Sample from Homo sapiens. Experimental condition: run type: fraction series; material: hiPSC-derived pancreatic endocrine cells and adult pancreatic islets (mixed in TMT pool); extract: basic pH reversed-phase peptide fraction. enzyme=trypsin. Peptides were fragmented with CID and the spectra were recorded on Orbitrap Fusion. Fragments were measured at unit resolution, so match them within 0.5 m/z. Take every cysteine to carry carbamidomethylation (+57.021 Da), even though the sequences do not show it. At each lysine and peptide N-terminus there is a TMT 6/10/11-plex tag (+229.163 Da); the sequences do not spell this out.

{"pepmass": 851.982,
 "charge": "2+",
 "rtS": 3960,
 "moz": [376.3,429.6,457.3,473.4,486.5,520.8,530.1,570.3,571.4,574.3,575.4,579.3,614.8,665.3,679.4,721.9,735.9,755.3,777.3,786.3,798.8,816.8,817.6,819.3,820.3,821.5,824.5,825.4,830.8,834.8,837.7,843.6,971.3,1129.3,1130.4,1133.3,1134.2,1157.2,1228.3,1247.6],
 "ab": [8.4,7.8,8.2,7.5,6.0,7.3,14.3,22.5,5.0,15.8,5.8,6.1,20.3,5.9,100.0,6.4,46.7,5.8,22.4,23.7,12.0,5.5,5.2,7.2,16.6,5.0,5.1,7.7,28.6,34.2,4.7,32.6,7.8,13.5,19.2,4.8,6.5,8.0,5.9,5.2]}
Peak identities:
570.3 b3
614.8 y9-H2O^2
574.3 y3
376.3 y1
457.3 b2
473.4 y2
575.4 y3 13C
755.3 b5
571.4 b3 13C
Peptide matches: {"NIIGQVCDTPK": 0.99}
Modifications: only the fixed ones | Theoretical neutral mass: 1701.9489 Da | Backbone bonds with an ion: 6 of 10 | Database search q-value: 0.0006 | Protein match: Mitogen-activated protein kinase kinase kinase 4 (MAP3K4, Q9Y6R4) | Residues: 1316-1326 | Protein's organism: Homo sapiens | Measured neutral mass: 1701.949 Da | Residues whose order the peaks leave open: N1-I2, G4-Q5, V6-D8